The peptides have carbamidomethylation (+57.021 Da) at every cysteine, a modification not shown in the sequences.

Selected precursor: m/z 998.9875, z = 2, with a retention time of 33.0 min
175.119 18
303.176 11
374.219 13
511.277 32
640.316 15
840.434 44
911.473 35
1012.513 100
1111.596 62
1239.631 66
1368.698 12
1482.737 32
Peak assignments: {"y1": 175.119, "y2": 303.176, "y3": 374.219, "y4": 511.277, "y5": 640.316, "y7": 840.434, "y8": 911.473, "y9": 1012.513, "y10": 1111.596, "y11": 1239.631, "y12": 1368.698, "y13": 1482.737}
Putative peptide: ITNDANEQVTASLEHAQR [99%]
Mods: none; Formula: C81H133N27O32; Bond coverage: 12 of 17; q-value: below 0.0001; Order not shown by the fragments: I1-A5, S12-L13

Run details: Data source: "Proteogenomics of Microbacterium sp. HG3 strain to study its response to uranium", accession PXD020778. Organism(s): Microbacterium sp. Experimental condition: strain: HG3. Enzyme: trypsin. Source instrument: Q Exactive HF.